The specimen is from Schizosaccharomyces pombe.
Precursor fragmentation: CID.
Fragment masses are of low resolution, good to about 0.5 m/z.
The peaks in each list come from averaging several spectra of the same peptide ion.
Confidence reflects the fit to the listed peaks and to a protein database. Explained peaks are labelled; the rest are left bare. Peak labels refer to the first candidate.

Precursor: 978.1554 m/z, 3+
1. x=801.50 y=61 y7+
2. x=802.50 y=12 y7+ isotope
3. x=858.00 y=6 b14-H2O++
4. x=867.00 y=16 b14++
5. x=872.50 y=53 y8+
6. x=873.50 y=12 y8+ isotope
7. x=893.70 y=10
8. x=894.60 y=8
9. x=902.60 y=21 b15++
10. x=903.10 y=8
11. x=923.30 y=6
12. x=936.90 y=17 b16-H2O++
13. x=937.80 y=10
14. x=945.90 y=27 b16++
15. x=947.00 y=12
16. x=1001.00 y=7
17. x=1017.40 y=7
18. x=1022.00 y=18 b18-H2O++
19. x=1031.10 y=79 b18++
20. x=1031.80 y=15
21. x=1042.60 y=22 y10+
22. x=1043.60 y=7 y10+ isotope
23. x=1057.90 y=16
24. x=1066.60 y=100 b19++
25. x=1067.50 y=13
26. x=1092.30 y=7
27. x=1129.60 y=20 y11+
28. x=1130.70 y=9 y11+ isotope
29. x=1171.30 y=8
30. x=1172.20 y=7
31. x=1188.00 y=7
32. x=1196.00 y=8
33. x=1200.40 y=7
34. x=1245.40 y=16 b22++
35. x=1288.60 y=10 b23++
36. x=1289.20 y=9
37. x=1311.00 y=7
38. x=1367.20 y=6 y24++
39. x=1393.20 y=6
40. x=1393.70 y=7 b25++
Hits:
1. AQLDLWNEEHGEFYASGIAPIFSPLK, probability 0.90
PTMs: none; Theoretical neutral mass: 2931.4443 Da; Share of listed intensity explained: 75%; Backbone bonds with an ion: 9 of 25; From protein: Fatty acid synthase subunit alpha (fas2, Q10289); Order not fixed by the main ion series: A1-Q2, L3-Y14, G17-I18, P20-F22, P24-L25